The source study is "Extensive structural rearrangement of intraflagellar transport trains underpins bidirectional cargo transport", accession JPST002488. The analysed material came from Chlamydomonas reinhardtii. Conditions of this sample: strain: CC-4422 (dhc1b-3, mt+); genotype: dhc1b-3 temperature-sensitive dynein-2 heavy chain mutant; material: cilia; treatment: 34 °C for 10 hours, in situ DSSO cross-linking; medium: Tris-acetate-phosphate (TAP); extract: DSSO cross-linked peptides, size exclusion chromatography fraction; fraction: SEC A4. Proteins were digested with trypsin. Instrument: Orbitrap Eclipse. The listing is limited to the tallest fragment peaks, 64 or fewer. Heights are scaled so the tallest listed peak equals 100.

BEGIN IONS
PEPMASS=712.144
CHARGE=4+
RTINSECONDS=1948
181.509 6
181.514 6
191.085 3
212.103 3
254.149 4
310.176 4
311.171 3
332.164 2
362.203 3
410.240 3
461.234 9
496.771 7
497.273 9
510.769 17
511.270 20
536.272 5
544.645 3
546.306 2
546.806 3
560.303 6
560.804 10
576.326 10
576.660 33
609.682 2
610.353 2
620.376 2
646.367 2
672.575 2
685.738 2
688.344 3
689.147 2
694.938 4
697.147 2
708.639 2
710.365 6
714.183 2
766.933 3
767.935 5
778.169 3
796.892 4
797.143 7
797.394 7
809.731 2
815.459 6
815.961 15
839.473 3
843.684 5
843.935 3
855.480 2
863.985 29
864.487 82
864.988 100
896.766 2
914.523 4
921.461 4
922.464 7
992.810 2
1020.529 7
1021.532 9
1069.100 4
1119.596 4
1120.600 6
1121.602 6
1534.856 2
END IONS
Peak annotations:
y4+	362.203
y15++	766.933
y16++	815.459
y17++	863.985
y17+++	576.326
b3+	332.164
b7+	710.365
b9+	921.461
b9++	461.234
b10+	1020.529
b10++	510.769
b11+	1119.596
b11++	560.303
y17-NH3++	855.480
b5-CH4SO+	410.240
b7-CH4SO+	646.367
a2+	191.085
internal VPN	311.171
b10++ M+1	511.270
b11+ M+1	1120.600
b11+ M+2	1121.602
Peptide matches:
1) M(+15.99)ALAAHVPNVVPPPYRPLVVAGAFGTGK, 90%
Modified residues: oxidation on M1
Molecular formula: C132H209N35O33S
Calculated mass: 2844.5473 Da
Share of listed intensity explained: 28%
Backbone bonds with an ion: 8 of 27
Protein: adenylate kinase (CHLRE_12g519950v5, A0A2K3D425)
Observed mass: 2844.547 Da
Order not shown by the fragments: M1-L3, A4-V7, P8-N9, P14-F24, G25-K28